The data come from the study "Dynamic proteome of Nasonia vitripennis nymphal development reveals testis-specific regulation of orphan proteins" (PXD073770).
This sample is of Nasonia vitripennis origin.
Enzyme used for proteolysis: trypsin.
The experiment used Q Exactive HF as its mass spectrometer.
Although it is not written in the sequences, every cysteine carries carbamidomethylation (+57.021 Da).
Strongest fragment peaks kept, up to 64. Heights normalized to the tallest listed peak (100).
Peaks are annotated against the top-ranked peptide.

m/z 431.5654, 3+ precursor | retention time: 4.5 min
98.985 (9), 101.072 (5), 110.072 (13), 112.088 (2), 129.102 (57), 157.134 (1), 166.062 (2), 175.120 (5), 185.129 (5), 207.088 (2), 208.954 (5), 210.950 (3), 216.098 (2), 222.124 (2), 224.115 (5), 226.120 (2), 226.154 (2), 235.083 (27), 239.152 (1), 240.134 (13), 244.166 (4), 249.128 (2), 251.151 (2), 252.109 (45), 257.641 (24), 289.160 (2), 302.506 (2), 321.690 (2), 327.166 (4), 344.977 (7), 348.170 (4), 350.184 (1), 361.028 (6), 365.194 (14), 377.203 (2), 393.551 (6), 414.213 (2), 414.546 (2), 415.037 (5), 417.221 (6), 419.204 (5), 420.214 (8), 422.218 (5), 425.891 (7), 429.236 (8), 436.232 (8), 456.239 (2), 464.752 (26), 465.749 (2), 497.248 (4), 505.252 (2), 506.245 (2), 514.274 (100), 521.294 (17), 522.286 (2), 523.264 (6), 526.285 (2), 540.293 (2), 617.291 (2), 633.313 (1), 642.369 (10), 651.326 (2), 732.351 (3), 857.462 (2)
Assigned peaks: 175.120 is y_1 +R | 289.160 is y_2 +N | 417.221 is y_3 +Q | 514.274 is y_4 +P | 257.641 is y_4^2 | 642.369 is y_5 +K | 321.690 is y_5^2 | 857.462 is y_7 +SQ | 429.236 is y_7^2 | 464.752 is y_8^2 +A | 521.294 is y_9^2 +I | 393.551 is y_10^3 +H | 252.109 is b_2 +NH | 365.194 is b_3 +I | 436.232 is b_4 +A | 523.264 is b_5 +S | 651.326 is b_6 +Q | 497.248 is y_4-NH3 | 249.128 is y_4-NH3^2 | 377.203 is y_6-NH3^2 | 456.239 is y_8-NH3^2 | 235.083 is b_2-NH3 | 348.170 is b_3-NH3 | 419.204 is b_4-NH3 | 505.252 is b_5-H2O | 633.313 is b_6-H2O | 224.115 is a_2 | 425.891 is p-NH3^3 | 157.134 is int(IA-CO) | 185.129 is int(IA) | 216.098 is int(SQ) | 226.120 is int(PQ) | 226.154 is int(KP) | 251.151 is int(HI) | 101.072 is imm. Q | 110.072 is imm. H | 112.088 is imm. R-NH3
Assignment: NHIASQKPQNR
Match probability: 0.99
Calculated monoisotopic mass: 1291.6745 Da
Mass error: -0.1 ppm
Intensity explained: 71%
Backbone bonds with an ion: 10 of 10
Organism: Nasonia vitripennis
Residues the ladder does not order: none